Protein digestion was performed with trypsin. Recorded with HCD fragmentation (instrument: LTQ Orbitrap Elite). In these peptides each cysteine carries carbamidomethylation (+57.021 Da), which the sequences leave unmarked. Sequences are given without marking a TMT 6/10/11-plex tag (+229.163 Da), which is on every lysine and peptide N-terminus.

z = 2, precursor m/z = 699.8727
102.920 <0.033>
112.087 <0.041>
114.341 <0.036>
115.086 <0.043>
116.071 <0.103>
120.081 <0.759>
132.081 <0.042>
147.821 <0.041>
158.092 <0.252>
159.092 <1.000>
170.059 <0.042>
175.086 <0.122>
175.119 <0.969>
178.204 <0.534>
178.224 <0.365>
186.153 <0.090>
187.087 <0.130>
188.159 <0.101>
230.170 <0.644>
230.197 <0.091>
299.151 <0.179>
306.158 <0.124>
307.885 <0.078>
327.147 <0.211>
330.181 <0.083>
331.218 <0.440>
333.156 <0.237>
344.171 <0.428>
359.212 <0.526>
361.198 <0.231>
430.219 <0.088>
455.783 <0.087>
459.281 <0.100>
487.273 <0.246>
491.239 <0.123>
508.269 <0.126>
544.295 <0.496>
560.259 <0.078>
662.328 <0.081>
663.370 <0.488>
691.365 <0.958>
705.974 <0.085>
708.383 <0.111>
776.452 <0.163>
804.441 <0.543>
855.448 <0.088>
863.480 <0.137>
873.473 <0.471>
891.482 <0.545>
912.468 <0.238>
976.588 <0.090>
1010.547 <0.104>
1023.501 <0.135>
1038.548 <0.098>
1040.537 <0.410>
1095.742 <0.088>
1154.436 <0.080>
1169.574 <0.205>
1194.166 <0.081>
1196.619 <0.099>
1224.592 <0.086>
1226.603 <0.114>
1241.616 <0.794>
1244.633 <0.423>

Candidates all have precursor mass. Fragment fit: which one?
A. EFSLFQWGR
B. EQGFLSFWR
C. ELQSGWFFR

Candidate B, EQGFLSFWR.

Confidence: 0.99
Ion assignments: immonium R-17 112.087; immonium F 120.081; y1-17 158.092; immonium W 159.092; y1 175.119; whole tag 230.170; a1 331.218; int(QGF) 333.156; y2-17 344.171; b1 359.212; y2 361.198; a2 459.281; b2 487.273; y3-17 491.239; y3 508.269; b3 544.295; a4 663.370; b4 691.365; y5 708.383; a5 776.452; b5 804.441; y6 855.448; a6 863.480; b6-18 873.473; b6 891.482; y7 912.468; a7 1010.547; y8-17 1023.501; b7 1038.548; y8 1040.537